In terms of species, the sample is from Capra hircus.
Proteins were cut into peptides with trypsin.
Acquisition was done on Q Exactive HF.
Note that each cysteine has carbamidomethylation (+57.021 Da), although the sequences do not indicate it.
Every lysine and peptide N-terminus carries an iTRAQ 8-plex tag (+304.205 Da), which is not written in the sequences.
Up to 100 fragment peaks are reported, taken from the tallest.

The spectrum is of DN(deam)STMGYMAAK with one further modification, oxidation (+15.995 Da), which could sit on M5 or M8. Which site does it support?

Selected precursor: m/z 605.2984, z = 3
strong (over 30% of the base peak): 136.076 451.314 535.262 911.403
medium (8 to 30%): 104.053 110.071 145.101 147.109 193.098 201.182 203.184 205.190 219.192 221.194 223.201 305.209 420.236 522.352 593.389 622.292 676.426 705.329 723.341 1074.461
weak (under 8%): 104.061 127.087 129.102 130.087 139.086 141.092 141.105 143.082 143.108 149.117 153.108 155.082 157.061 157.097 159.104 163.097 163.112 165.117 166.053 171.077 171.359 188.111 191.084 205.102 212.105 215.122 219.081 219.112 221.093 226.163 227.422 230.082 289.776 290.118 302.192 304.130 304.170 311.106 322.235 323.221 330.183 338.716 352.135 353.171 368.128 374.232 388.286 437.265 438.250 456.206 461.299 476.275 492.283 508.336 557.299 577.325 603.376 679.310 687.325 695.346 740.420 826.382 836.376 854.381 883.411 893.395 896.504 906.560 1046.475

The modification sits at M8, so the peptide is DN(deam)STMGYM(ox)AAK. Agreement with b5+ at 854.381, b6+ at 911.403 and b7+ at 1074.461 is found for M8 but not for M5.

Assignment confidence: 99%
Annotation:
451.314: y1+
226.163: y1++
522.352: y2+
593.389: y3+
740.420: y4+
420.236: b1+
535.262: b2+
622.292: b3+
723.341: b4+
854.381: b5+
911.403: b6+
1074.461: b7+
676.426: y4-CH4SO+
896.504: y6-CH4SO+
705.329: b4-H2O+
836.376: b5-H2O+
893.395: b6-H2O+
695.346: a4+
826.382: a5+
883.411: a6+
1046.475: a7+
143.082: internal AA
193.098: internal GY-CO
221.093: internal GY
311.106: internal YM(ox)
104.053: immonium M
136.076: immonium Y
305.209: intact tag